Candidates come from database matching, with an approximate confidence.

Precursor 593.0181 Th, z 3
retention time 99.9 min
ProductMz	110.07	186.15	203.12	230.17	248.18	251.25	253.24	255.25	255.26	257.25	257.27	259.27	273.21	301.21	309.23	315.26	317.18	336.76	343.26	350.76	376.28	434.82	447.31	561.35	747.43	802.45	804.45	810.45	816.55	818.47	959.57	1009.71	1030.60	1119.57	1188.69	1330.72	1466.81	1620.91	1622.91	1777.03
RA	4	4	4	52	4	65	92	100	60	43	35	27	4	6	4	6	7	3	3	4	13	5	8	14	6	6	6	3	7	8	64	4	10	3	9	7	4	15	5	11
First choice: [TMT6plex]-AK[TMT6plex]WDAWNAK[TMT6plex]
Probability correct: 0.99
Elemental formula: C75[13C]12H132N17[15N]3O19
Monoisotopic mass: 1776.0291 Da
Precursor error: +1.9 ppm
Share of listed intensity explained: 29%
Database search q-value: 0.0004
From protein: Diazepam binding inhibitor, acyl-CoA binding protein (A0A3Q2GR28)
Species: Cyprinodon variegatus
Observed mass: 1776.032 Da
Order taken from the database: W3-D4
Marked peaks: intact tag 230.17, a1 273.21, b1 301.21, y1 376.28, y2 447.31, y3 561.35, y4 747.43, a3 816.55, y5 818.47, b4 959.57, b5 1030.60, y7 1119.57, b7 1330.72, precursor 1777.03

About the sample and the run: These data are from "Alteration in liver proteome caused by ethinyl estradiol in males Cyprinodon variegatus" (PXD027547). The sample was taken from Cyprinodon variegatus. Liver proteins extracted in urea/thiourea/CHAPS by sonication, acetone precipitated, trypsin digested, TMT10-plex labelled, pooled, high-pH reversed-phase fractionated into 8 fractions; nanoLC (EASY-nLC) ESI-MS/MS on LTQ Orbitrap Elite. Experimental condition: run type: fraction series; material: liver; sex: male; TMT mix: 5 ethinyl estradiol 100 ng/L pools and 5 solvent control (DMSO) pools; time: 7 days exposure. The digesting enzyme was trypsin. Source instrument: LTQ Orbitrap Elite.